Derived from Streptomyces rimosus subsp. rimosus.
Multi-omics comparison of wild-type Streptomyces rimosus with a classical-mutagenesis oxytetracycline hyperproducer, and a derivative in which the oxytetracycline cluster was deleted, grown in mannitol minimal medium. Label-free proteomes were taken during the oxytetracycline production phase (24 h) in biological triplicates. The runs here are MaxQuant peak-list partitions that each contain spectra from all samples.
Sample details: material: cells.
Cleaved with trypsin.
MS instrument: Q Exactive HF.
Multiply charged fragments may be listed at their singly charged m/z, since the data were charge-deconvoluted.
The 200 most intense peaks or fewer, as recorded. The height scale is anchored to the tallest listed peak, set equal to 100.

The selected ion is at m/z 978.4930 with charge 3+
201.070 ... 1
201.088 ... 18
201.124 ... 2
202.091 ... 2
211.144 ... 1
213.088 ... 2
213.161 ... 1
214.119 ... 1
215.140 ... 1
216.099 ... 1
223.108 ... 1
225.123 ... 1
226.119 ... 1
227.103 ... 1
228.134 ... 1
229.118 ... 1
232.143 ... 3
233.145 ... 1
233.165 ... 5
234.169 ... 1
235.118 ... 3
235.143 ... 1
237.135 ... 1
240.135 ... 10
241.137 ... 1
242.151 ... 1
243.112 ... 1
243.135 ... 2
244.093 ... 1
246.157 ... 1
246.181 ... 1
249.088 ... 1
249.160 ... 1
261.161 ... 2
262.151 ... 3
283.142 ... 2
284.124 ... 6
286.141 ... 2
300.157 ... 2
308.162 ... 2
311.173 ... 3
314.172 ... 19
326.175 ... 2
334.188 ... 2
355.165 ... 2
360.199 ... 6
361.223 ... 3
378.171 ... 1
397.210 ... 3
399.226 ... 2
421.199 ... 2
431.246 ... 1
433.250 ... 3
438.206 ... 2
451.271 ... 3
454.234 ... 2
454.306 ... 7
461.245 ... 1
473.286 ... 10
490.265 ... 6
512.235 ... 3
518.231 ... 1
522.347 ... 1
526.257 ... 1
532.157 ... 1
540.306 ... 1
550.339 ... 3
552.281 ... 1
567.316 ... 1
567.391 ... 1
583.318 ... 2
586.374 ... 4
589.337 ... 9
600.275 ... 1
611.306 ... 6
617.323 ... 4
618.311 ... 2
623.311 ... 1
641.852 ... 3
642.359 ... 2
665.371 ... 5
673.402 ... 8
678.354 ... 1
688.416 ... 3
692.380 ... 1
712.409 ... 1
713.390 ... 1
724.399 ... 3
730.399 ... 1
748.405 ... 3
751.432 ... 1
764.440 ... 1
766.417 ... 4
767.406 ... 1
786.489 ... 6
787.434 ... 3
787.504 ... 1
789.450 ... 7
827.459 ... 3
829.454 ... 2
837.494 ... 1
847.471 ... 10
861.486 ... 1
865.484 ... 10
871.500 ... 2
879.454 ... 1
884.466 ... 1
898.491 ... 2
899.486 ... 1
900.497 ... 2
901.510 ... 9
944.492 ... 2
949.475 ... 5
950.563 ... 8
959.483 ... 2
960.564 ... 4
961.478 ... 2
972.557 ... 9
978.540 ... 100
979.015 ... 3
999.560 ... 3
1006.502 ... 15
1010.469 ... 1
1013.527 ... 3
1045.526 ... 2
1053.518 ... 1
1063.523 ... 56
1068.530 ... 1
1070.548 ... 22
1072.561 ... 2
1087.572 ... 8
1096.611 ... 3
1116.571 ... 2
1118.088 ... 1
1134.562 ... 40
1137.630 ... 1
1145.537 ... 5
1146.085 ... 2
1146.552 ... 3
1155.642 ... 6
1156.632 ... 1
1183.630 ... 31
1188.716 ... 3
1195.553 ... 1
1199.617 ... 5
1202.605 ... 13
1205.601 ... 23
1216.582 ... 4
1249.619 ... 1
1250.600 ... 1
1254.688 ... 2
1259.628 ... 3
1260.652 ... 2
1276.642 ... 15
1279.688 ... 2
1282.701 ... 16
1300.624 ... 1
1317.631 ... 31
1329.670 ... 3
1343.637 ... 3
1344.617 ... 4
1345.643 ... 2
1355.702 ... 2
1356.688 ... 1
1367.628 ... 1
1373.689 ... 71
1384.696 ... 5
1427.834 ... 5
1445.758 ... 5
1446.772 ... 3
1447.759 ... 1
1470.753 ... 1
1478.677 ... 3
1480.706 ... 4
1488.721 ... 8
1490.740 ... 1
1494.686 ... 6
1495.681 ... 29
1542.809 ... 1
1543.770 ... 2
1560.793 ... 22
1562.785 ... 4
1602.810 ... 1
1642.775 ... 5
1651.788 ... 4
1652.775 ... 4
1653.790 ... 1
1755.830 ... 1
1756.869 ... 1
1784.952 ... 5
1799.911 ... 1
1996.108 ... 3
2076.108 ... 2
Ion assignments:
262.151 y2 +SR
361.223 y3 +V
490.265 y4 +E
589.337 y5 +V
789.450 y7 +TV
949.475 y8 +C[Carbamidomethyl]
1006.502 y9 +G
1063.523 y10 +G
1134.562 y11 +A
1205.601 y12 +A
1276.642 y13 +A
1373.689 y14 +P
1488.721 y15 +D
1651.788 y16 +Y
421.199 b3 +WPH
617.323 b5 +PV
827.459 b7 +PL
898.491 b8 +A
1013.527 b9 +D
1070.548 b10 +G
1183.630 b11 +L
1282.701 b12 +V
641.852 b12²⁺
1445.758 b13 +Y
1560.793 b14 +D
1799.911 b17 +PAA
1045.526 y10-H2O
1199.617 y24-H2O²⁺
300.157 b5-H2O²⁺
583.318 b11-H2O²⁺
1155.642 a11
201.124 TV internal
211.144 PL internal
213.088 DP internal
213.161 LV internal
214.119 AAA internal
229.118 VE internal
235.118 PH internal
240.135 PAA internal
244.093 ADG internal
284.124 DPA internal
286.141 DGL internal
311.173 PAAA internal
334.188 HPV internal
355.165 DPAA internal
397.210 PLAD internal
433.250 GLVY internal
454.234 PLADG internal
567.316 PLADGL internal
241.137 PAA internal iso1
642.359 b12²⁺ iso1
1446.772 b13 iso1
Hits:
- WPHPVPLADGLVYDPAAAGGC[Carbamidomethyl]TVVEVSR (99%)
PTMs: carbamidomethylation on C21; Formula: C132H201N35O39S; Precursor mass error: +1.0 ppm; Intensity explained: 45%; Bonds covered: 21 of 27; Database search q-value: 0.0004; Protein match: Tat pathway signal sequence domain protein (SRIMR7_31635, A0ABY3Z8U3); Location: 126-153